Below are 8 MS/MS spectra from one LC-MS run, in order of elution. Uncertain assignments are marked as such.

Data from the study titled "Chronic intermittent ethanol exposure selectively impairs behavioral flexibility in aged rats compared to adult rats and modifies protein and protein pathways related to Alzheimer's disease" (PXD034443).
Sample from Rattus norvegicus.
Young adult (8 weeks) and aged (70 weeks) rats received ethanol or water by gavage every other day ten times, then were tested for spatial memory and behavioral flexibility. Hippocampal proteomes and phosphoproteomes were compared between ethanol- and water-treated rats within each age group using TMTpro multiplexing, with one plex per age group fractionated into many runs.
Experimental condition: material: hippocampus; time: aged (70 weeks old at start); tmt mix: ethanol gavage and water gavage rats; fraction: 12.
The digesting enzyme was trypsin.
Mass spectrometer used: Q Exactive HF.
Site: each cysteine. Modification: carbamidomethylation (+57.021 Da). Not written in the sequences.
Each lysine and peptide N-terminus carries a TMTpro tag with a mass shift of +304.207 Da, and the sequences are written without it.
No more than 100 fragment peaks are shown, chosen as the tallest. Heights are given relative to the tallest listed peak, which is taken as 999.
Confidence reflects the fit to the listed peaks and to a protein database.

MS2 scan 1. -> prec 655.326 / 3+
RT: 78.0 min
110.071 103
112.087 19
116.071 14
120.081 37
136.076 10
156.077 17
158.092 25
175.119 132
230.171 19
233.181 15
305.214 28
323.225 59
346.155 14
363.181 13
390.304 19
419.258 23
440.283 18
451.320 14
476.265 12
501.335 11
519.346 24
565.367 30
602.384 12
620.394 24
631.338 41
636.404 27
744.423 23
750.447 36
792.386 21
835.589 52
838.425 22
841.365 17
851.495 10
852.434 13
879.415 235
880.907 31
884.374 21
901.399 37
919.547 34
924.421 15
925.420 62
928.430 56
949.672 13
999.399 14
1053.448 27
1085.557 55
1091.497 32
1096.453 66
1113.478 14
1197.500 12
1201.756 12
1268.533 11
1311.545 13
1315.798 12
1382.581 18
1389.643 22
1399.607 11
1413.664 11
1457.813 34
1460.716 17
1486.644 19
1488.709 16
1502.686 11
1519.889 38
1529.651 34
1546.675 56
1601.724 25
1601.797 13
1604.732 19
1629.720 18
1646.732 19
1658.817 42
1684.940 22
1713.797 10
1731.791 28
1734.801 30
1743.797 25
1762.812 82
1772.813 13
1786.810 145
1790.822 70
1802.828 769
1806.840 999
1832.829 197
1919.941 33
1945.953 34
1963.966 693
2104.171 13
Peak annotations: 175.119 [y1 +R] | 363.181 [y3 +GM] | 476.265 [y4 +L] | 792.386 [y7 +GCV] | 879.415 [y8 +S] | 1113.478 [y10 +PD[+21.9819]] | 1399.607 [y13 +ANT] | 1546.675 [y14 +F] | 565.367 [b2 +IF] | 636.404 [b3 +A] | 750.447 [b4 +N] | 851.495 [b5 +T] | 1085.557 [b7 +PD[+21.9819]] | 1389.643 [b10 +SGC] | 1488.709 [b11 +V] | 1601.797 [b12 +L] | 1658.817 [b13 +G] | 158.092 [y1-NH3] | 346.155 [y3-NH3] | 999.399 [y9-NH3] | 1096.453 [y10-NH3] | 1197.500 [y11-NH3] | 1311.545 [y12-NH3] | 1382.581 [y13-NH3] | 1529.651 [y14-NH3] | 1772.813 [b14-NH3] | 390.304 [a1] | 1460.716 [a11] | 1963.966 [precursor] | 112.087 [immonium R-NH3] | 120.081 [immonium F] | 305.214 [cleaved tag]
Likeliest peptide: IFANTPDSGCVLGMR + a sodium ion in place of a proton (+21.982 Da) (site open)
Match confidence: 90%
From protein: ATP-dependent 6-phosphofructokinase, muscle type (Pfkm, P47858); Neutral mass: 1962.956 Da

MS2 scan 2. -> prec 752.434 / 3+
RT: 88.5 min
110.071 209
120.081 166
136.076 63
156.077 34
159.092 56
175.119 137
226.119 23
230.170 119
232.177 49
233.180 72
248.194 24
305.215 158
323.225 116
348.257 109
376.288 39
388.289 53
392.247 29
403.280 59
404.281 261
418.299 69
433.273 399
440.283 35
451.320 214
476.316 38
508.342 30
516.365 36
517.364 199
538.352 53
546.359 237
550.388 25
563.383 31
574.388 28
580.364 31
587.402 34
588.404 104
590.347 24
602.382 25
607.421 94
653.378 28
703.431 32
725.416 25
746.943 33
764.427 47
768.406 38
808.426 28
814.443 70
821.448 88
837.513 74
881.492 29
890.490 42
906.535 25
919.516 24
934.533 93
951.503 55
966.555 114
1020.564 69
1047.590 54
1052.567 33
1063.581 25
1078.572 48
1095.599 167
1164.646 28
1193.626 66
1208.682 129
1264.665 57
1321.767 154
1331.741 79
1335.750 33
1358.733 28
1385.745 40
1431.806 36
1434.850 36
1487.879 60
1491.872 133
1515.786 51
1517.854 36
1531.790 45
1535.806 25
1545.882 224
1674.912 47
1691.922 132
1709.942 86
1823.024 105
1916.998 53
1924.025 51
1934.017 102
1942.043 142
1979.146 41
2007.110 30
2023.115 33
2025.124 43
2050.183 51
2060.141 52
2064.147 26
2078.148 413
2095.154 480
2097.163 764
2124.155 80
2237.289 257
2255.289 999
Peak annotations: 175.119 [y1 +R] | 607.421 [y2 +K] | 837.513 [y4 +TE] | 966.555 [y5 +E] | 1095.599 [y6 +E] | 1208.682 [y7 +I] | 1321.767 [y8 +L] | 1434.850 [y9 +L] | 1491.872 [y10 +G] | 1709.942 [y11 +W[+31.9898]] | 1823.024 [y12 +L] | 433.273 [b1 +Q] | 546.359 [b2 +L] | 764.427 [b3 +W[+31.9898]] | 821.448 [b4 +G] | 934.533 [b5 +L] | 1078.572 [y6-NH3] | 1691.922 [y11-H2O] | 2064.147 [b12-NH3] | 906.535 [a5] | 2255.289 [precursor] | 159.092 [immonium W] | 305.215 [cleaved tag]
Likeliest peptide: QLW[+31.9898]GLLIEETEKR
Match confidence: 90%
Modified residues: dioxidation on W3; Calculated monoisotopic mass: 2254.2818 Da; From protein: Spectrin beta chain (Sptbn1, A6JQC5); Neutral mass: 2254.280 Da

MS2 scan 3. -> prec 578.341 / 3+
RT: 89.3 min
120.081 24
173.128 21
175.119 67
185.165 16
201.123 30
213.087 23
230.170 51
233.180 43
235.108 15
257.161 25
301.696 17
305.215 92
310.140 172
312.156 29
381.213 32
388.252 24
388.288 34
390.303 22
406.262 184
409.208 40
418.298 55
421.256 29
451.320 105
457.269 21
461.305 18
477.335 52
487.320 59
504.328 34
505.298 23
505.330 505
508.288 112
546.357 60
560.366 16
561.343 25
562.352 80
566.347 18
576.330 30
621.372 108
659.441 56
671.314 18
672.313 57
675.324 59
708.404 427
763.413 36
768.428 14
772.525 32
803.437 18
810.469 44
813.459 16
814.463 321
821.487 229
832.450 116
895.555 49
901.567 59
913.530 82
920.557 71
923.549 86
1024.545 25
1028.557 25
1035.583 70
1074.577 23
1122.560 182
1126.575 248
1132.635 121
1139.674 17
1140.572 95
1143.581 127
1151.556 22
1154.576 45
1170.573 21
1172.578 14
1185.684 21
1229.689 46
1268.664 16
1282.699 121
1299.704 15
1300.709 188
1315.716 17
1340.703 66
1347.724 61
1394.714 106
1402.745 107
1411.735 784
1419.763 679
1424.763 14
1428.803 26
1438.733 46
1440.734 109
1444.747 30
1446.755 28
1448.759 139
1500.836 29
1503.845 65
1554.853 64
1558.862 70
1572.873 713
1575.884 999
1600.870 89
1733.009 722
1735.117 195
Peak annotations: 451.320 [y1 +K] | 566.347 [y2 +D] | 810.469 [y4 +PF] | 1074.577 [y6 +LE[+21.9819]] | 1315.716 [y8 +QL] | 418.298 [b1 +L] | 546.357 [b2 +Q] | 659.441 [b3 +L] | 772.525 [b4 +L] | 923.549 [b5 +E[+21.9819]] | 1282.699 [b8 +PFD] | 390.303 [a1] | 895.555 [a5] | 1733.009 [precursor] | 120.081 [immonium F] | 305.215 [cleaved tag]
Likeliest peptide: LQLLEPFDK and a sodium ion in place of a proton (+21.982 Da), position not fixed by the fragments
Match confidence: 40%
Neutral mass: 1732.001 Da

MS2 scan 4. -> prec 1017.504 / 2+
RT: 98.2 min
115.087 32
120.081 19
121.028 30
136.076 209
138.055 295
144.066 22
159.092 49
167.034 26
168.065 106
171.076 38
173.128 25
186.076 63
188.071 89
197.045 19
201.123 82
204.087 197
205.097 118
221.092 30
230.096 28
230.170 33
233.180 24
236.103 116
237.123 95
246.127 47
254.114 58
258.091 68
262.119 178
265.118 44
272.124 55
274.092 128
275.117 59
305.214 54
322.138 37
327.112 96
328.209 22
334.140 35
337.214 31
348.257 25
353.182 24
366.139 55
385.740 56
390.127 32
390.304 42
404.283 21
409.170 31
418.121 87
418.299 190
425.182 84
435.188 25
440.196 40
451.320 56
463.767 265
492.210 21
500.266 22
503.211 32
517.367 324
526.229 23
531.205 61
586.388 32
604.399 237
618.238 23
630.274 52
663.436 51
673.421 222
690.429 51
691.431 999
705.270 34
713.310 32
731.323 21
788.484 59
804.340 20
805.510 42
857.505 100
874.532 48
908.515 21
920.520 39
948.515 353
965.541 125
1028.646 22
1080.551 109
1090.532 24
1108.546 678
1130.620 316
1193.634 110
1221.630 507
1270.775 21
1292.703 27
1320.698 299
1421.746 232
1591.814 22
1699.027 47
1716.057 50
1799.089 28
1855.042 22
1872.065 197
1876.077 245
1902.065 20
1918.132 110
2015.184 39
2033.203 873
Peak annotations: 205.097 [y1 +W] | 262.119 [y2 +G] | 425.182 [y3 +Y] | 526.229 [y4 +T] | 418.299 [b1 +L] | 517.367 [b2 +V] | 604.399 [b3 +S] | 691.431 [b4 +S] | 788.484 [b5 +P] | 948.515 [b6 +C] | 1108.546 [b7 +C] | 1221.630 [b8 +I] | 1320.698 [b9 +V] | 1421.746 [b10 +T] | 586.388 [b3-H2O] | 673.421 [b4-H2O] | 1090.532 [b7-H2O] | 1591.814 [b12-H2O] | 390.304 [a1] | 663.436 [a4] | 920.520 [a6] | 1080.551 [a7] | 1193.634 [a8] | 1292.703 [a9] | 173.128 [int VT-CO] | 201.123 [int VT] | 221.092 [int YG] | 230.096 [int PC-CO] | 237.123 [int TY-CO] | 254.114 [int SSP-H2O] | 258.091 [int PC] | 265.118 [int TY] | 272.124 [int SSP] | 322.138 [int TYG] | 409.170 [int STYG] | 418.121 [int PCC] | 531.205 [int PCCI] | 630.274 [int PCCIV] | 731.323 [int PCCIVT] | 136.076 [immonium Y] | 159.092 [immonium W] | 305.214 [cleaved tag]
Likeliest peptide: LVSSPCCIVTSTYGW
Match confidence: 99%
Modified residues: only the fixed ones; Calculated monoisotopic mass: 2032.9923 Da; Neutral mass: 2032.993 Da; Specificity: one end was not made by the enzyme

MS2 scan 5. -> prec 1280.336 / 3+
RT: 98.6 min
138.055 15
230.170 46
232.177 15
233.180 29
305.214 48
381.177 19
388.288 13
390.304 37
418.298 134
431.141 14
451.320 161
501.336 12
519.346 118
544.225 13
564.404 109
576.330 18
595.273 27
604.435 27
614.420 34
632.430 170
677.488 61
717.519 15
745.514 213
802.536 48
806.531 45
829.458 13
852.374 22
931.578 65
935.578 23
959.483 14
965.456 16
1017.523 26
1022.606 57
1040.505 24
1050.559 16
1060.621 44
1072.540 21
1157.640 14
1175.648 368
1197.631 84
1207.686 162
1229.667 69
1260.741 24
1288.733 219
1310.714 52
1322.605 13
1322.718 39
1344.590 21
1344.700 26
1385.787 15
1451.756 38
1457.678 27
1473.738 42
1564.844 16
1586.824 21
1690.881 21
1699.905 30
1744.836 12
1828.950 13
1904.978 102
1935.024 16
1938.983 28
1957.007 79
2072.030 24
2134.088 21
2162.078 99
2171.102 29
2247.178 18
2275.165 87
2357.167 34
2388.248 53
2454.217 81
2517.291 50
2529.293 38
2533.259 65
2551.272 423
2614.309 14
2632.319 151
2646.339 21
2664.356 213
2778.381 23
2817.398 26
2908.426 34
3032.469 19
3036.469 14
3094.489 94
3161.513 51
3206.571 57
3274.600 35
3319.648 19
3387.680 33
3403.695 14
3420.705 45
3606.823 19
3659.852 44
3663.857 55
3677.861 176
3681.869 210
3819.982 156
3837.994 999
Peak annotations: 451.320 [y1 +K] | 564.404 [y2 +L] | 677.488 [y3 +I] | 806.531 [y4 +E] | 935.578 [y5 +E] | 1022.606 [y6 +S] | 1207.686 [y8 +GQ] | 1322.718 [y9 +D] | 1451.756 [y10 +E] | 1564.844 [y11 +I] | 1828.950 [y13 +E[+21.9819]L] | 1957.007 [y14 +Q] | 2072.030 [y15 +D] | 2171.102 [y16 +V] | 2357.167 [y18 +GE] | 2454.217 [y19 +P] | 2551.272 [y20 +P] | 2664.356 [y21 +L] | 2908.426 [y23 +ED] | 3094.489 [y25 +GE] | 418.298 [b1 +L] | 519.346 [b2 +T] | 632.430 [b3 +I] | 745.514 [b4 +I] | 802.536 [b5 +G] | 931.578 [b6 +E] | 1060.621 [b7 +E] | 1175.648 [b8 +D] | 1288.733 [b9 +L] | 1385.787 [b10 +P] | 2162.078 [b17] | 2275.165 [b18 +L] | 2388.248 [b19 +I] | 2517.291 [b20 +E] | 2632.319 [b21 +D] | 2817.398 [b23 +GQ] | 1938.983 [y14-H2O] | 2533.259 [y20-H2O] | 2646.339 [y21-H2O] | 3403.695 [y28-H2O] | 501.336 [b2-H2O] | 614.420 [b3-H2O] | 1157.640 [b8-H2O] | 2614.309 [b21-H2O] | 390.304 [a1] | 604.435 [a3] | 717.519 [a4] | 1260.741 [a9] | 2134.088 [a17] | 2247.178 [a18] | 381.177 [int PPGE] | 431.141 [int GEED] | 595.273 [int PPGEVD] | 305.214 [cleaved tag]
Likeliest peptide: LTIIGEEDLPPGEVDQELIEDGQSEEILK with a sodium ion in place of a proton (+21.982 Da); the site is not settled
Match confidence: 90%
From protein: 3'(2'),5'-bisphosphate nucleotidase 1 (Bpnt1, Q9Z1N4); Neutral mass: 3837.986 Da

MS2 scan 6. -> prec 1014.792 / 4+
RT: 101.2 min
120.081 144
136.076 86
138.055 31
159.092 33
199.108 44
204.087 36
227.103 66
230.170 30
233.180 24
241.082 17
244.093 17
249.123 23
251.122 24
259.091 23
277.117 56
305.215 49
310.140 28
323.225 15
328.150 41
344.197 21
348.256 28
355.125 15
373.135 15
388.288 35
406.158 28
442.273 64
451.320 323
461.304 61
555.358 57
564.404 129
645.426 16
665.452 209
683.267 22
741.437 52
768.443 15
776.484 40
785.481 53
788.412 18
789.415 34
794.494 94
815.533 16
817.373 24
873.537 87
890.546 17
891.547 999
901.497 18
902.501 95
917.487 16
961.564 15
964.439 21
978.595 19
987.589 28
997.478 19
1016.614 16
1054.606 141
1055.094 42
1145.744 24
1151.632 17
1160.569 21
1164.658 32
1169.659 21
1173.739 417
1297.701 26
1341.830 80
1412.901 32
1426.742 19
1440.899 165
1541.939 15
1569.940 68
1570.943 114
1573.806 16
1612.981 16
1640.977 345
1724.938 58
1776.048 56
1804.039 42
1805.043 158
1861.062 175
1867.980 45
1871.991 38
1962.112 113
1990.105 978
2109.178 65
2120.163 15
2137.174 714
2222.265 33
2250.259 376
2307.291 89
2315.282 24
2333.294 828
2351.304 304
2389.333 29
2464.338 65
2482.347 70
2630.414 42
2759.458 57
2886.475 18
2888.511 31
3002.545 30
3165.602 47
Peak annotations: 451.320 [y1 +K] | 564.404 [y2 +L] | 665.452 [y3 +T] | 794.494 [y4 +E] | 891.547 [y5 +P] | 1054.606 [y6 +Y] | 1297.701 [y8 +EN] | 1426.742 [y9 +E] | 1573.806 [y10 +F] | 442.273 [b1 +H] | 555.358 [b2 +L] | 741.437 [b3 +W] | 1173.739 [b4 +K] | 1341.830 [b6 +PA] | 1440.899 [b7 +V] | 1569.940 [b8 +E] | 785.481 [b8 2+] | 1640.977 [b9 +A] | 1804.039 [b10 +Y] | 1861.062 [b11 +G] | 1990.105 [b12 +E] | 2137.174 [b13 +F] | 2250.259 [b14 +L] | 2351.304 [b15 +T] | 2482.347 [b16 +M] | 776.484 [y4-H2O] | 873.537 [y5-H2O] | 1151.632 [y7-NH3] | 2120.163 [b13-NH3] | 2333.294 [b15-H2O] | 2464.338 [b16-H2O] | 1145.744 [a4] | 1412.901 [a7] | 1541.939 [a8] | 1612.981 [a9] | 1776.048 [a10] | 1962.112 [a12] | 2109.178 [a13] | 2222.265 [a14] | 199.108 [int PE-CO] | 227.103 [int PE] | 241.082 [int EE-H2O] | 244.093 [int EN] | 249.123 [int EF-CO] | 259.091 [int EE] | 277.117 [int EF] | 310.140 [int PET-H2O] | 328.150 [int PET] | 355.125 [int EEN-H2O] | 373.135 [int EEN] | 406.158 [int FEE] | 120.081 [immonium F] | 136.076 [immonium Y] | 159.092 [immonium W] | 305.215 [cleaved tag] | 1570.943 [b8 isotope] | 1805.043 [b10 isotope]
Likeliest peptide: HLWKPAVEAYGEFLTMFEENYPETLK isolated at M+1
Match confidence: 99%
Modified residues: only the fixed ones; Calculated monoisotopic mass: 4054.1372 Da; From protein: SEC14-like protein 2 (Sec14l2, Q99MS0); Neutral mass: 4055.139 Da (M+1 peak)

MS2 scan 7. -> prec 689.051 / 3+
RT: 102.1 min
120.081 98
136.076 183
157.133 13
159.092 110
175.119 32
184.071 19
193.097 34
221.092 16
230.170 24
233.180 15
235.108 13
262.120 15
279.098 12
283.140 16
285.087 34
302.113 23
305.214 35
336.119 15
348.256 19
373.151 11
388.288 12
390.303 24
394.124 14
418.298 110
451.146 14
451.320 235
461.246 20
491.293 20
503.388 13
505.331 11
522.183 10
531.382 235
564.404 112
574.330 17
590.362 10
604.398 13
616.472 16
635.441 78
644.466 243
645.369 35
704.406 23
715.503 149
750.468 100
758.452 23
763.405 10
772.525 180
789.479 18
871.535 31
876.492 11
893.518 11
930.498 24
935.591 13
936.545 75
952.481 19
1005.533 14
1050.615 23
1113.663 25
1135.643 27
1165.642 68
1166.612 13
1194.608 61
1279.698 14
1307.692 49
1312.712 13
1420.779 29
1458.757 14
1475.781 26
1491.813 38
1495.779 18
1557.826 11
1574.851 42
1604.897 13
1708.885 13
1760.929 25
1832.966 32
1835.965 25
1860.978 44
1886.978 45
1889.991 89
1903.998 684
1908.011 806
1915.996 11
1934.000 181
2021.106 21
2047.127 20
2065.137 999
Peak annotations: 175.119 [y1 +R] | 461.246 [y5] | 574.330 [y6 +I] | 645.369 [y7 +A] | 758.452 [y8 +I] | 871.535 [y9 +L] | 1135.643 [y11 +IE[+21.9819]] | 1475.781 [y15] | 1574.851 [y16 +V] | 491.293 [b1 +W] | 590.362 [b2 +V] | 704.406 [b4 +GG] | 930.498 [b6 +PE] | 1194.608 [b8 +IE[+21.9819]] | 1307.692 [b9 +L] | 1420.779 [b10 +I] | 1491.813 [b11 +A] | 1604.897 [b12 +I] | 1005.533 [y10-NH3] | 1458.757 [y15-NH3] | 1557.826 [y16-NH3] | 1166.612 [a8] | 1279.698 [a9] | 2065.137 [precursor] | 159.092 [immonium W] | 305.214 [cleaved tag]
Likeliest peptide: WVGGPEIELIAIATGGR with a sodium ion in place of a proton (+21.982 Da) (unlocalised)
Match confidence: 40%
Neutral mass: 2064.131 Da

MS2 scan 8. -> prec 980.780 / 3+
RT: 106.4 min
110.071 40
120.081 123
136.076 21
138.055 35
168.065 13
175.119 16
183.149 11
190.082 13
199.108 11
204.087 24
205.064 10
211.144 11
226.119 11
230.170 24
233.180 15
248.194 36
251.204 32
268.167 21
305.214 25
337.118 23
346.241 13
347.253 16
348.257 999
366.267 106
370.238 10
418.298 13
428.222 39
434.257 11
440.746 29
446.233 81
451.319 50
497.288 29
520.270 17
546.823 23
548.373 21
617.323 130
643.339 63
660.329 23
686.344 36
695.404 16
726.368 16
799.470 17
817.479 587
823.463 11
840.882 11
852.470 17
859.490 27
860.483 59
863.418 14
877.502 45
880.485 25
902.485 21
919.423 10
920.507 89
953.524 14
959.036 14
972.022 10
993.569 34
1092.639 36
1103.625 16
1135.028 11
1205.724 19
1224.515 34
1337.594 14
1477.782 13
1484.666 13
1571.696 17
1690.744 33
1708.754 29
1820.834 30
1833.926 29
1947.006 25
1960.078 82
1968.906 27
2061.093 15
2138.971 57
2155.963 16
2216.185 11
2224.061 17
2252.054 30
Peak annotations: 190.082 [y2 +GN] | 337.118 [y3 +M[+15.9949]] | 434.257 [b1 +E] | 863.418 [b8] | 1224.515 [b11 +MDD] | 1337.594 [b12 +I] | 1484.666 [b13 +F] | 1571.696 [b14 +S] | 1708.754 [b15 +H] | 1968.906 [b17 +IF] | 617.323 [b4-H2O] | 1690.744 [b15-H2O] | 110.071 [immonium H] | 120.081 [immonium F] | 305.214 [cleaved tag]
Likeliest peptide: EGSGGGGGMDDIFSHIFGGGLFGFM[+15.9949]GN
Match confidence: 90%
Modified residues: oxidation on M25; Calculated monoisotopic mass: 2939.3179 Da; From protein: DnaJ homolog subfamily A member 2 (Dnaja2, O35824); Neutral mass: 2939.318 Da; Specificity: one end was not made by the enzyme